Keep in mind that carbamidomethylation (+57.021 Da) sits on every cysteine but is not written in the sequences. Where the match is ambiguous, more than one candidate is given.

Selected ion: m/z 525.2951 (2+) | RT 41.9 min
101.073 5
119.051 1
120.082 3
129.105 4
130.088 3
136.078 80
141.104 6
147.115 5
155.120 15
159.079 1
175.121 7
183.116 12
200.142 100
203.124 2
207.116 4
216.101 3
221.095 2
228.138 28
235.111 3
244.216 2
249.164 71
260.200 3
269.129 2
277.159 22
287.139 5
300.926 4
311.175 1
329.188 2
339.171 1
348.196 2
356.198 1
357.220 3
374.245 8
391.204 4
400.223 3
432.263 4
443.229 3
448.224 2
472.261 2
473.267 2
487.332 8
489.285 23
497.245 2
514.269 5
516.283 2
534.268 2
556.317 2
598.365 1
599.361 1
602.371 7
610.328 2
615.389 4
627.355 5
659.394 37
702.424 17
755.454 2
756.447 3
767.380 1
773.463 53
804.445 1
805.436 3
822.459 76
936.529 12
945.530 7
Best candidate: NIYGIGGTVR
Chance of being right: 0.99
PTMs: none
Molecular formula: C46H76N14O14
Share of listed intensity explained: 67%
Bond coverage: 6 of 9
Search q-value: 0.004
Protein match: Glycosyltransferase family 4 protein (CNY62_02900, A0A1D2KXV3)
Location: 9-18
Organism: Brochothrix thermosphacta
Neutral mass: 1048.576 Da
Order not fixed by the main ion series: N1-I2, G7-V9
What each peak is: 136.078 = immonium Y | 159.079 = int. GT | 175.121 = y1 | 200.142 = a2 | 216.101 = int. GGT | 221.095 = int. YG | 228.138 = b2 | 249.164 = int. IY-28 | 277.159 = int. IY | 329.188 = int. IGGT | 391.204 = b3 | 432.263 = y4 | 448.224 = b4 | 472.261 = y5-17 | 489.285 = y5 | 602.371 = y6 | 659.394 = y7 | 804.445 = y8-18 | 805.436 = y8-17 | 822.459 = y8

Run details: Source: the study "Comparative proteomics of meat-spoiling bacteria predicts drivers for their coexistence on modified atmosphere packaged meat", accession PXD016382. Recorded for this sample: material: bacterial cells; medium: meat simulation medium; time: exponential growth phase. Cleaved with trypsin. The mass spectrometer used was Q Exactive HF-X, with HCD as the fragmentation method.